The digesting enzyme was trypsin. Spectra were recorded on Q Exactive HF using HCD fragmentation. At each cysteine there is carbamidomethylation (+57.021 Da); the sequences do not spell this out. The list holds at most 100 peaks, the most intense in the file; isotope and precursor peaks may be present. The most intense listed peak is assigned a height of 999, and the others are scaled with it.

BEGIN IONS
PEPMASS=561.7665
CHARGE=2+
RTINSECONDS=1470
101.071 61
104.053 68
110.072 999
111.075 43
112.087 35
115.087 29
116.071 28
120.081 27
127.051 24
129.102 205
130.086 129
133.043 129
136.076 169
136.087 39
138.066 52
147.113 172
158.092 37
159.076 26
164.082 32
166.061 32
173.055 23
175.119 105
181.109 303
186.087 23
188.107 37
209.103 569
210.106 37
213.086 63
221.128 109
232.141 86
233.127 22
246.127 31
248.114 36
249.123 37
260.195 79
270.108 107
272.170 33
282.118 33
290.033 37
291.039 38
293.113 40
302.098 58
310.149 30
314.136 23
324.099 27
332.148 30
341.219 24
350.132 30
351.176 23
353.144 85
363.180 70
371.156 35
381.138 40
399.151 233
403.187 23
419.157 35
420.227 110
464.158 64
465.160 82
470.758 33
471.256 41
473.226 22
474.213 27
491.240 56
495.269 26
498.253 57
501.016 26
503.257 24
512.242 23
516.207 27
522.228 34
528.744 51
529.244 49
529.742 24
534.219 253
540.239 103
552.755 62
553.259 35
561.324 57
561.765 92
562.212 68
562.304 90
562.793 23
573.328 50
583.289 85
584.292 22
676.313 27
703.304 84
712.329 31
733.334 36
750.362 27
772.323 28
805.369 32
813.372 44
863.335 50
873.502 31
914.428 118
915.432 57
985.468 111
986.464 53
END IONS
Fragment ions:
ion	m/z
immonium H	110.07
immonium H 13C	111.08
y1-H2O	129.10
y1-NH3	130.09
immonium C(cam)	133.04
immonium Y	136.08
y1	147.11
a2	181.11
b2	209.10
b2 13C	210.11
y2	260.20
int(EY)	293.11
b3	310.15
int(YC)	324.10
y3	420.23
a5	512.24
b5-H2O	522.23
b5	540.24
precursor-H2O²⁺	552.76
precursor-H2O²⁺ 13C	553.26
precursor²⁺	561.77
y4	583.29
y4 13C	584.29
b6	703.30
y5	712.33
y6	813.37
b7	863.34
y7	914.43
y7 13C	915.43
y8	985.47
y8 13C	986.46
Peptide: HATTEYCLK [99%]
Modified residues: only the fixed ones
Formula: C48H75N13O16S
Mass error: +0.8 ppm
Observed mass: 1121.518 Da